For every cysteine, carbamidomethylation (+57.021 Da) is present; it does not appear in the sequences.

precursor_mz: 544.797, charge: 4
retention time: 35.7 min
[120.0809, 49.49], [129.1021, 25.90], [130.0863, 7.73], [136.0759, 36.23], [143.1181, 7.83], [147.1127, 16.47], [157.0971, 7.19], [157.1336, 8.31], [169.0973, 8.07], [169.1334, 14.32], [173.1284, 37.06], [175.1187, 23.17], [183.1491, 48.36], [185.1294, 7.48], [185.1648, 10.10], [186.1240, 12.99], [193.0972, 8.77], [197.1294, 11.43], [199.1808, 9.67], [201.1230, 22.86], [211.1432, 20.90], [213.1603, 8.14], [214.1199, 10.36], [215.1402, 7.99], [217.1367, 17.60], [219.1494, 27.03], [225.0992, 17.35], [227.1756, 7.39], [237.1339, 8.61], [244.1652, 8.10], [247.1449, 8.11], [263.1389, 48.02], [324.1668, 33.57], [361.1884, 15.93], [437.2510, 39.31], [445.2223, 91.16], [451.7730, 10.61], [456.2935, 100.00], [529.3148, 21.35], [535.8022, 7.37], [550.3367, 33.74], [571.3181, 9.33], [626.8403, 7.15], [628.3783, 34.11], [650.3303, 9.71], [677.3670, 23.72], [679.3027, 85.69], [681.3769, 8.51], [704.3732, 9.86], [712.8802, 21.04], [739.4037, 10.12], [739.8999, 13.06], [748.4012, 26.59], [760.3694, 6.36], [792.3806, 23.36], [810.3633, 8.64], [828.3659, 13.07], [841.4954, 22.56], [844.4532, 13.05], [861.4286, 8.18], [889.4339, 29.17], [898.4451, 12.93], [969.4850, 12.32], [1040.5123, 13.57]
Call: SHVIIMAATNRPNSIDPALR 0.99
Formula: C93H158N30O28S; Intensity explained: 28%; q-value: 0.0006; Residues the ladder does not order: S1-H2, N10-I15, P17-L19
Annotation:
[120.0809, 49.49] n/a, [129.1021, 25.90] n/a, [130.0863, 7.73] n/a, [136.0759, 36.23] n/a, [143.1181, 7.83] n/a, [147.1127, 16.47] n/a, [157.0971, 7.19] n/a, [157.1336, 8.31] n/a, [169.0973, 8.07] n/a, [169.1334, 14.32] n/a, [173.1284, 37.06] n/a, [175.1187, 23.17] y1, [183.1491, 48.36] n/a, [185.1294, 7.48] n/a, [185.1648, 10.10] n/a, [186.1240, 12.99] n/a, [193.0972, 8.77] n/a, [197.1294, 11.43] n/a, [199.1808, 9.67] n/a, [201.1230, 22.86] n/a, [211.1432, 20.90] n/a, [213.1603, 8.14] n/a, [214.1199, 10.36] n/a, [215.1402, 7.99] n/a, [217.1367, 17.60] n/a, [219.1494, 27.03] n/a, [225.0992, 17.35] b2, [227.1756, 7.39] n/a, [237.1339, 8.61] n/a, [244.1652, 8.10] n/a, [247.1449, 8.11] n/a, [263.1389, 48.02] n/a, [324.1668, 33.57] b3, [361.1884, 15.93] n/a, [437.2510, 39.31] b4, [445.2223, 91.16] n/a, [451.7730, 10.61] n/a, [456.2935, 100.00] y4, [529.3148, 21.35] n/a, [535.8022, 7.37] n/a, [550.3367, 33.74] b5, [571.3181, 9.33] y5, [626.8403, 7.15] y11++, [628.3783, 34.11] n/a, [650.3303, 9.71] n/a, [677.3670, 23.72] y12++, [679.3027, 85.69] n/a, [681.3769, 8.51] b6, [704.3732, 9.86] y13-NH3++, [712.8802, 21.04] y13++, [739.4037, 10.12] y14-H2O++, [739.8999, 13.06] y14-NH3++, [748.4012, 26.59] y14++, [760.3694, 6.36] n/a, [792.3806, 23.36] n/a, [810.3633, 8.64] n/a, [828.3659, 13.07] n/a, [841.4954, 22.56] n/a, [844.4532, 13.05] n/a, [861.4286, 8.18] n/a, [889.4339, 29.17] n/a, [898.4451, 12.93] n/a, [969.4850, 12.32] n/a, [1040.5123, 13.57] n/a

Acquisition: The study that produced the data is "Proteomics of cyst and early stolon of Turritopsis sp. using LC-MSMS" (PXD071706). Peptides were produced with trypsin as the protease. Recorded with HCD fragmentation (instrument: LTQ Orbitrap).